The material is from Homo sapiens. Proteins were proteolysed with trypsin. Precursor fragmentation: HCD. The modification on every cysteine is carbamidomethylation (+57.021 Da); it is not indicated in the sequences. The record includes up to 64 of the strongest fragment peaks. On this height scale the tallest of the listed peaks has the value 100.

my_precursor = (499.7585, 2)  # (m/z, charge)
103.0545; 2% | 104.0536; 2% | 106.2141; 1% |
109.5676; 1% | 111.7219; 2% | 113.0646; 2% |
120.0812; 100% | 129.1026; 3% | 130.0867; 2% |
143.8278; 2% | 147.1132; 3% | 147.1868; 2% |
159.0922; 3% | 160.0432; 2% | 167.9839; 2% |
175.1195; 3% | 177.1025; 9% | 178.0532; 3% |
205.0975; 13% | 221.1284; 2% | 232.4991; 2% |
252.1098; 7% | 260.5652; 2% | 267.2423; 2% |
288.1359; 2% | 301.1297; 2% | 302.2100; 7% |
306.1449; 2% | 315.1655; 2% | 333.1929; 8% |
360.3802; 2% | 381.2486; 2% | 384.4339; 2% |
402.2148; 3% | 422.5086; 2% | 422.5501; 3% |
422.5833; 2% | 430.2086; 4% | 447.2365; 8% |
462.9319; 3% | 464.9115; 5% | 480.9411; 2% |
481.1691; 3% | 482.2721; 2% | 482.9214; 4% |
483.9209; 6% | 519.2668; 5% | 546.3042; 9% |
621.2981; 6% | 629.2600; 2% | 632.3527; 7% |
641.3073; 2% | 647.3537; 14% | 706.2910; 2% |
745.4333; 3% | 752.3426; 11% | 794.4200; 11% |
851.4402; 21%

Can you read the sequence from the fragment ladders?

The precursor at m/z 499.7585, charge 2+, has a neutral mass of 997.502 Da.

From the C-terminus, the y series, with water plus one proton (19.018) as its origin:
y1 147.1132: +128.0954 = K
y2 333.1929: +186.0797 = W
y3 447.2365: +114.0436 = N
y4 546.3042: +99.0677 = V
y5 647.3537: +101.0495 = T
y6 794.4200: +147.0663 = F
y7 851.4402: +57.0202 = G
What remains between the final y ion and the whole peptide (MH+)? 147.07 = F

Matched to FGFTVNWK, 997.502 Da calc.

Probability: 99%
What each peak is:
147.1132	y1+
333.1929	y2+
447.2365	y3+
546.3042	y4+
647.3537	y5+
794.4200	y6+
851.4402	y7+
205.0975	b2+
129.1026	y1-H2O+
130.0867	y1-NH3+
430.2086	y3-NH3+
177.1025	a2+
288.1359	int(GFT-H2O)
301.1297	int(NW)
306.1449	int(GFT)
315.1655	int(TVN)
120.0812	imm F
159.0922	imm W